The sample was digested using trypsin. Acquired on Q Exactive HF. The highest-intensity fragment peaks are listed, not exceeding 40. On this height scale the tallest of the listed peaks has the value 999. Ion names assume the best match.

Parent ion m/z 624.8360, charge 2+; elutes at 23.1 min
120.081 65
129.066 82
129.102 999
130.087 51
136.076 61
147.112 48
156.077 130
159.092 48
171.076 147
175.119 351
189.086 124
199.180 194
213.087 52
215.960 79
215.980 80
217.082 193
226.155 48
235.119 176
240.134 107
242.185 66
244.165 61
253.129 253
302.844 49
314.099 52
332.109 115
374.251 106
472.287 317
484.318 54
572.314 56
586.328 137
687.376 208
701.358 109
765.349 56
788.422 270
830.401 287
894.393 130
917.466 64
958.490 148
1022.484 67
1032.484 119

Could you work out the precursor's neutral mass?
It is 1247.657 Da, since (m/z − 1.00728) × 2 gives that value.

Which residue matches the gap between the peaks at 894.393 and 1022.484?
Peak-to-peak difference 128.091; matches lysine (K), residue mass 128.095.

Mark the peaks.
mz,ion
175.119,y1
199.180,a2
374.251,y3
484.318,b4
572.314,y5-CH4SO
701.358,y6-CH4SO
765.349,y6
830.401,y7-CH4SO
894.393,y7
958.490,y8-CH4SO
1022.484,y8

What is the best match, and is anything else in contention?
1) LLKEEM(ox)DAKR	0.99

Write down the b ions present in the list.
b4.

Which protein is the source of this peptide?
Ribosomal protein L19 (IFM53868_04376, A0ABQ1ANE6, Aspergillus udagawae), residues 2845 to 2854 (other genes whose proteins hold it: 7).